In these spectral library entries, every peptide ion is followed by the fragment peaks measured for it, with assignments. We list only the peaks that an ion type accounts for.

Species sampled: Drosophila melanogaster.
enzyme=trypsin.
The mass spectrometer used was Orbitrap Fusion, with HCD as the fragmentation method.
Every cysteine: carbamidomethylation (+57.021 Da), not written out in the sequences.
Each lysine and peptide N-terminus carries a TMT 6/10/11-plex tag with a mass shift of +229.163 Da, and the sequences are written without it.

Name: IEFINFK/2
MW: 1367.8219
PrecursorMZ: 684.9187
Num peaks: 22
120.081 3 immonium F
230.169 100 tag ion
277.118 2 internal-EF
315.259 27 a1
343.253 29 b1
376.275 17 y1
444.301 6 a2
472.296 28 b2
523.343 10 y2
591.369 8 a3
619.364 22 b3
620.360 3 y3-17
637.386 17 y3
676.403 2 precursor-17^2
704.453 5 a4
732.448 13 b4
750.469 9 y4
818.497 2 a5
846.491 12 b5
897.538 8 y5
965.567 3 a6
993.555 3 b6
Match confidence: 0.99

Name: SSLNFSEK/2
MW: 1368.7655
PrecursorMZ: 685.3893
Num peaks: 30
120.081 2 immonium F
230.170 100 tag ion
289.206 11 a1
317.201 22 b1
376.240 11 a2
376.275 35 y1
386.223 4 b2-18
404.233 29 b2
487.308 6 y2-18
489.323 16 a3
505.318 14 y2
517.318 17 b3
592.350 23 y3
603.366 7 a4
631.361 38 b4
676.384 7 precursor-18^2
676.876 9 precursor-17^2
739.418 17 y4
750.434 14 a5
778.428 19 b5
836.437 3 y5-17
837.466 3 a6
847.449 3 b6-18
853.460 16 y5
865.462 11 b6
966.552 8 y6
976.493 3 b7-18
994.503 17 b7
1035.565 2 y7-18
1053.580 11 y7
Match confidence: 0.99

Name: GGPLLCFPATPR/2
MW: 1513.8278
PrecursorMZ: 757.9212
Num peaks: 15
120.081 36 immonium F
133.043 13 immonium C(cam)
175.119 22 y1
230.170 100 tag ion
255.145 15 y2-17
272.172 9 y2
541.307 11 y5
554.349 19 b4
639.438 13 a5
667.433 19 b5
827.466 25 b6
848.412 13 y7
974.532 11 b7
1171.625 11 y10
1228.649 15 y11
Match confidence: 0.99

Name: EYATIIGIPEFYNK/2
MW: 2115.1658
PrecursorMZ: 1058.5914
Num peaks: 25
120.081 10 immonium F
136.076 12 immonium Y
227.102 9 internal-PE
230.170 100 tag ion
331.218 15 a1
359.212 35 b1
376.275 35 y1
490.317 23 y2
494.280 19 a2
522.276 28 b2
565.319 12 a3
593.313 30 b3
653.383 20 y3
666.362 8 a4
676.349 13 b4-18
694.360 86 b4
779.449 13 a5
789.433 13 b5-18
800.452 12 y4
807.446 41 b5
920.527 35 b6
977.550 45 b7
1026.545 67 y6
1090.627 13 b8
1196.657 10 y8
Match confidence: 0.99